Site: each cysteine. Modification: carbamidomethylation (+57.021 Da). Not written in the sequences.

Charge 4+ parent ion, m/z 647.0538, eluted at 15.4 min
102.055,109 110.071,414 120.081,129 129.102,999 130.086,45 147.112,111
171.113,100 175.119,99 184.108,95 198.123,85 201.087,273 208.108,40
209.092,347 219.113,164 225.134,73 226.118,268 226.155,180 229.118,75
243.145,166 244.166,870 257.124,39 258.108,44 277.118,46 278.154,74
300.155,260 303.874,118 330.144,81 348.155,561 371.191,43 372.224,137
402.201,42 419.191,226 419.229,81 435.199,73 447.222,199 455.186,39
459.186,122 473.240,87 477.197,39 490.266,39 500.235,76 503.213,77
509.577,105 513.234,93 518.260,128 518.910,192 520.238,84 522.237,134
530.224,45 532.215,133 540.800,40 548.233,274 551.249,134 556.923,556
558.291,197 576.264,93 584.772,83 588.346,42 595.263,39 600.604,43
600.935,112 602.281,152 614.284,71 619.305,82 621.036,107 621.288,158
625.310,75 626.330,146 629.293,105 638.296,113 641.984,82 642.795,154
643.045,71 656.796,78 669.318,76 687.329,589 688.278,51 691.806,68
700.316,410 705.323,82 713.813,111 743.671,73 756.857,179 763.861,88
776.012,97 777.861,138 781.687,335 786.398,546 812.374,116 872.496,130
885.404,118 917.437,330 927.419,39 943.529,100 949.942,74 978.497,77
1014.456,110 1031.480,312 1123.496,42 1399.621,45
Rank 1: NKNDSEKEQISSGHNMVEGEGAPK (99%)
Mods: none; Monoisotopic mass: 2584.1824 Da; Explained intensity: 56%; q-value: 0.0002; From protein: F-box only protein 40 (FBXO40, Q9UH90)
Peak identities: 102.055: immonium E | 110.071: immonium H | 129.102: y1-H2O | 130.086: y1-NH3 | 147.112: y1 | 225.134: b2-H2O | 226.118: b2-NH3 | 226.155: y2-H2O | 229.118: internal VE | 243.145: b2 | 244.166: y2 | 258.108: internal EQ | 371.191: internal EQI | 372.224: y4 | 455.186: b4-NH3 | 518.910: b14^3+ | 556.923: b15^3+ | 558.291: y6 | 576.264: y11-NH3^2+ | 584.772: y11^2+ | 600.604: b16^3+ | 642.795: prec-NH3^4+ | 643.045: prec-NH3^4+ isotope | 656.796: y13^2+ | 669.318: y7-H2O | 687.329: y7 | 691.806: y14-NH3^2+ | 700.316: y14^2+ | 705.323: y20^3+ | 743.671: y21^3+ | 756.857: y15^2+ | 777.861: b14^2+ | 781.687: y22^3+ | 786.398: y8 | 812.374: y16-NH3^2+ | 885.404: y17^2+ | 917.437: y9 | 927.419: b8-H2O | 949.942: b17^2+ | 1014.456: b18^2+ | 1031.480: y10 | 1399.621: y14

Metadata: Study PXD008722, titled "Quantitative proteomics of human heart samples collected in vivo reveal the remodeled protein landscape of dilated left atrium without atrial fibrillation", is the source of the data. Origin (species): Homo sapiens. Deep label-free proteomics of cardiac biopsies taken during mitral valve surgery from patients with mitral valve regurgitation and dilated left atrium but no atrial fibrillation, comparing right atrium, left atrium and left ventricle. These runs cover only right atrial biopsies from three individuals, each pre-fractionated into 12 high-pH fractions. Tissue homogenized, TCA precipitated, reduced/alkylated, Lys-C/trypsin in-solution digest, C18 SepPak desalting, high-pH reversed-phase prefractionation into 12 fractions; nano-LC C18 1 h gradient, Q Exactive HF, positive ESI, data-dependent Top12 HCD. Conditions of this sample: material: right atrium biopsy; clinical group: mitral valve regurgitation; fraction: 9. Digest: trypsin. Fragmentation was done with HCD.